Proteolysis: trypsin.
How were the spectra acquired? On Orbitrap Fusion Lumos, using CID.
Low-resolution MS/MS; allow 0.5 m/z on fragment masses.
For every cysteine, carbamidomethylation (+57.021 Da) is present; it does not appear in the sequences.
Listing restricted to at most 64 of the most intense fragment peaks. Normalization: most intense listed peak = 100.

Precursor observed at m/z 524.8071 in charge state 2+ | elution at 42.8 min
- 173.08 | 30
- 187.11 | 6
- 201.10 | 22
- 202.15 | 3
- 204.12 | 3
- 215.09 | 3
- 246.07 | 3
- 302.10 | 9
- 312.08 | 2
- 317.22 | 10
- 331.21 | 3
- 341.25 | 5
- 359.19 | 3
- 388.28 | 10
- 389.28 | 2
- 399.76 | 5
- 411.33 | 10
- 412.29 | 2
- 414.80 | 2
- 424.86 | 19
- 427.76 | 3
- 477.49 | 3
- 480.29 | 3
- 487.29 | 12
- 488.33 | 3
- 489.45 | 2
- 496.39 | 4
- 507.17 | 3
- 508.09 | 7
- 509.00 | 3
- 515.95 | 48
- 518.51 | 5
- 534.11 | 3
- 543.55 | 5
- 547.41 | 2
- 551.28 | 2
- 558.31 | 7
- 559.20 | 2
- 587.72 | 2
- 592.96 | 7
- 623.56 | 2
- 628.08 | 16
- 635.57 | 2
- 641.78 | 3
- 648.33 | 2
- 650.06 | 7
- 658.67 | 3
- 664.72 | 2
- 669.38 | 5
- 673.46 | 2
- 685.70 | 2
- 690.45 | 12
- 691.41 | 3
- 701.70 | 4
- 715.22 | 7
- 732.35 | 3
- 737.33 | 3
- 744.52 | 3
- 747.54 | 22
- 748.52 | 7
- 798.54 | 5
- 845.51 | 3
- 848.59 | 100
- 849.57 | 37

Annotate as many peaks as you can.
a2: 173.08
y2-NH3: 187.11
b2: 201.10
y2: 204.12
b3: 302.10
y3: 317.22
a4: 331.21
b4-H2O: 341.25
b4: 359.19
y8++: 424.86
y4: 480.29
precursor-H2O++: 515.95
b6-H2O: 551.28
y6: 690.45
y6 isotope: 691.41
b7: 732.35
y7: 747.54
y7 isotope: 748.52
b8: 845.51
y8: 848.59
y8 isotope: 849.57

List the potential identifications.
SITGPLYIGK
Match confidence: 99%

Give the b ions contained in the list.
b2, b3, b4, b7 and b8.

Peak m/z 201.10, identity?
The peak at m/z 201.10 is the ion b2, which here means the first 2 residues (SI), charge 1+.

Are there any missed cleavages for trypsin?
No site was missed.

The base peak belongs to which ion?
Identity of m/z 848.59: y8 - the last 8 residues (TGPLYIGK), charge 1+.